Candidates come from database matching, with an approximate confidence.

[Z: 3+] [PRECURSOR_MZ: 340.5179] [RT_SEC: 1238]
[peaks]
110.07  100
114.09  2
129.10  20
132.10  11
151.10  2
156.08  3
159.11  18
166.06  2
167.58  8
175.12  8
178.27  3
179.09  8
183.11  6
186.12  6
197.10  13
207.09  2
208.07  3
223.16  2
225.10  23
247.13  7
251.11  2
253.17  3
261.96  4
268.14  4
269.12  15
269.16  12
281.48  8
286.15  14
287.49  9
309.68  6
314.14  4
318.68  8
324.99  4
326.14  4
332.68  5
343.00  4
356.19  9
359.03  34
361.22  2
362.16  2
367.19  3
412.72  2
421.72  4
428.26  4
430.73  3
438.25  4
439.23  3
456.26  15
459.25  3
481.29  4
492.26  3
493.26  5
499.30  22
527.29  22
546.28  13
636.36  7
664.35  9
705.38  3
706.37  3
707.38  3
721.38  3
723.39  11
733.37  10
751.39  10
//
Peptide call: ERIGAHSHI (confidence 99%)
PTMs: none
Molecular formula: C43H70N16O13
Calculated monoisotopic mass: 1018.5308 Da
Intensity explained: 63%
Cleavages seen: 6 of 8
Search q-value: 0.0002
Taxon: Homo sapiens
Observed mass: 1018.532 Da
Residues whose order the peaks leave open: E1-R2, I3-G4
Peak annotations: 110.07 (immonium H); 114.09 (y1-H2O+); 132.10 (y1+); 197.10 (int HS-CO); 207.09 (int HS-H2O); 225.10 (int HS); 247.13 (y4++); 268.14 (b2-H2O+); 269.12 (b2-NH3+); 269.16 (y2+); 286.15 (b2+); 332.68 (b6++); 356.19 (y3+); 362.16 (int HSH); 367.19 (b7-H2O++); 428.26 (a4+); 438.25 (b4-H2O+); 439.23 (b4-NH3+); 456.26 (b4+); 493.26 (y4+); 499.30 (a5+); 527.29 (b5+); 546.28 (y5-H2O+); 636.36 (a6+); 664.35 (b6+); 723.39 (a7+); 733.37 (b7-H2O+); 751.39 (b7+)

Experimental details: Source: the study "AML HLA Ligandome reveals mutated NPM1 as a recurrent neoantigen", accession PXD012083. Origin (species): Homo sapiens. The sample: clinical group: acute myeloid leukemia; extract: HLA-bound peptides (immunoprecipitation). Proteolytic digestion was not part of the sample preparation. Method used for fragmentation: HCD.